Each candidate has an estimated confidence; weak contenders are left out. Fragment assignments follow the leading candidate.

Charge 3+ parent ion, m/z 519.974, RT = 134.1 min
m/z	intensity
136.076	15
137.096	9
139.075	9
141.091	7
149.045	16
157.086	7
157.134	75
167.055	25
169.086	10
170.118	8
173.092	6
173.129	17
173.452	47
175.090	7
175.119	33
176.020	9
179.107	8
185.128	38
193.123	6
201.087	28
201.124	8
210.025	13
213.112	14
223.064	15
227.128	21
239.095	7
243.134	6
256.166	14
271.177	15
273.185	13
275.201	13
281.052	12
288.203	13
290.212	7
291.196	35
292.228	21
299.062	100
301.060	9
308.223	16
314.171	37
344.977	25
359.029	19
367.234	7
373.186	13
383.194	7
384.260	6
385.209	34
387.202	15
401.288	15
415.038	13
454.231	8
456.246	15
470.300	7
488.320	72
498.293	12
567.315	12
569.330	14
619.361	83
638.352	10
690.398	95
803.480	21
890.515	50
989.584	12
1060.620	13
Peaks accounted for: 175.119 is y1 | 288.203 is y2 | 401.288 is y3 | 488.320 is y4 | 619.361 is y5 | 690.398 is y6 | 803.480 is y7 | 890.515 is y8 | 989.584 is y9 | 1060.620 is y10 | 185.128 is b2 | 256.166 is b3 | 385.209 is b4 | 498.293 is b5 | 569.330 is b6 | 271.177 is y2-NH3 | 384.260 is y3-NH3 | 157.134 is a2 | 470.300 is a5 | 173.092 is int AE-CO | 173.129 is int SL-CO | 201.087 is int AE | 201.124 is int SL | 243.134 is int EL | 314.171 is int IAE
Ranked matches:
* AIAELAVSLAMSLLR (0.99)
Modifications: none; Formula: C69H124N18O20S; Calculated monoisotopic mass: 1556.8960 Da; Intensity explained: 54%; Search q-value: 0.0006; Protein's organism: Fusobacterium nucleatum; Precursor neutral mass: 1556.900 Da; Residues whose order the peaks leave open: A1-I2

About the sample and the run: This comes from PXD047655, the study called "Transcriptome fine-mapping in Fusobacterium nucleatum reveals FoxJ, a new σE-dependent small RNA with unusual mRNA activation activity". The sample was taken from Fusobacterium nucleatum subsp. nucleatum ATCC 23726. Sample conditions: strain: ATCC 23726; material: cells; genome: NZ_CP028109.1. The digest was prepared with trypsin. The spectra come from Orbitrap Fusion, and fragmentation was by HCD.